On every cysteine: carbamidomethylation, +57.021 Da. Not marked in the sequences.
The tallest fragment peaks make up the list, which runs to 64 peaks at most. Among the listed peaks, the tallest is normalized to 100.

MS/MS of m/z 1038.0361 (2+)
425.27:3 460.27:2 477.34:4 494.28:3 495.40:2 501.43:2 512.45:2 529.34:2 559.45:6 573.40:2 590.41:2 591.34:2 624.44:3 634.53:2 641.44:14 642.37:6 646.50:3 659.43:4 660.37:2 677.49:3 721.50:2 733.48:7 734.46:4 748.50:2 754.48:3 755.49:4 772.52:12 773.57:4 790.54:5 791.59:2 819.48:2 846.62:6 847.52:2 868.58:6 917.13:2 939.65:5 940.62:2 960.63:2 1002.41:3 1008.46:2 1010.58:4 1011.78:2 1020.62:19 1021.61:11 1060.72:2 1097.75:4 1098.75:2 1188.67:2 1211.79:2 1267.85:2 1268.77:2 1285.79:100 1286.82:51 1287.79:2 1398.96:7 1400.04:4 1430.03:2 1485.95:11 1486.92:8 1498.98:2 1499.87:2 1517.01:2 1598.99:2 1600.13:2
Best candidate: NGASFISIPQDVISSPVESK, 0.99
Mods: none; Monoisotopic mass: 2074.0582 Da; Precursor mass error: -0.3 ppm; Share of listed intensity explained: 65%; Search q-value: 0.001; Source protein: Alpha-acetolactate synthase (alsS, A0A0H3KI69); Taxon: Staphylococcus aureus; Precursor neutral mass: 2074.058 Da; Order taken from the database: N1-F5, P9-Q10, D11-V12, P16-K20
Identified fragments: 460.27 = b5-NH3+; 477.34 = b5+; 559.45 = y5+; 573.40 = b6-NH3+; 590.41 = b6+; 646.50 = y6+; 659.43 = b7-H2O+; 677.49 = b7+; 733.48 = y7+; 734.46 = y7+ iso1; 772.52 = b8-H2O+; 790.54 = b8+; 791.59 = b8+ iso1; 846.62 = y8+; 847.52 = y8+ iso1; 1060.72 = y10+; 1267.85 = y12-H2O+; 1285.79 = y12+; 1286.82 = y12+ iso1; 1398.96 = y13+; 1400.04 = y13+ iso1; 1485.95 = y14+; 1486.92 = y14+ iso1; 1598.99 = y15+; 1600.13 = y15+ iso1

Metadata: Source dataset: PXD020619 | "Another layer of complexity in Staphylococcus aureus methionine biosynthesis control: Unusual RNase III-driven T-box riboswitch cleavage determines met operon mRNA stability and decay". The sample analysed here came from Staphylococcus aureus subsp. aureus str. Newman. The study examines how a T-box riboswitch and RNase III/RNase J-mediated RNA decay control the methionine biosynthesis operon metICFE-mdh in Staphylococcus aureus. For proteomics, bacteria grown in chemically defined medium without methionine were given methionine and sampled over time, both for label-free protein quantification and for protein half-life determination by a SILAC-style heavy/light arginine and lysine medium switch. Proteolysis: trypsin. Fragment tolerance: 0.5 m/z.